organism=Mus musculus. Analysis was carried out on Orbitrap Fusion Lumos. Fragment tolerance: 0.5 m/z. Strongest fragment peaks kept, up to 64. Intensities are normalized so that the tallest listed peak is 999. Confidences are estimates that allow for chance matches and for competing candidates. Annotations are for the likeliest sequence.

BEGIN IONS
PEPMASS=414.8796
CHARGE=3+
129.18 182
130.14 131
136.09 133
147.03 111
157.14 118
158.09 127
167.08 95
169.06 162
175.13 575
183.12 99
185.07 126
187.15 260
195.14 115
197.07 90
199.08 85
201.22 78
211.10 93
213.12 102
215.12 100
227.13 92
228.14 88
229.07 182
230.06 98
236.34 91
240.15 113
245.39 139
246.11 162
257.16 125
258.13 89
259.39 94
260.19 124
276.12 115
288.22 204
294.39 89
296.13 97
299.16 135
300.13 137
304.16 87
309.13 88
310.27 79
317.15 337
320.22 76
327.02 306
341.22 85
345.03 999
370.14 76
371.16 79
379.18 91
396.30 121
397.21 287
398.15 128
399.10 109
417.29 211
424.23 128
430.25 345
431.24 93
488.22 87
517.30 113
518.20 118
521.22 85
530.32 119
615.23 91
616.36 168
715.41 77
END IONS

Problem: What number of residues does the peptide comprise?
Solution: 11 residues in total.

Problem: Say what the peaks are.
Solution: {"y1": 175.13, "y2": 246.11, "b2": 276.12, "y3-H2O or b5-H2O 2+": 299.16, "y3": 317.15, "b3-H3PO4": 345.03, "y4": 430.25, "y4 isotope": 431.24, "b5": 615.23, "b7-H3PO4": 715.41}

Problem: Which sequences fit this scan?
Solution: {"KFS(+79.97)GDVVLAAR": "99%"}

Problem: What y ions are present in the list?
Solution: y1, y2, y3 and y4.

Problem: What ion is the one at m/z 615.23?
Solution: Ion: b5. m/z: 615.23. Corresponds to the first 5 residues (KFSGD), charge 1+.

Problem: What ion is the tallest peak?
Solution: Ion: b3-H3PO4. m/z: 345.03. Corresponds to the first 3 residues (KFS), charge 1+ after loss of phosphoric acid.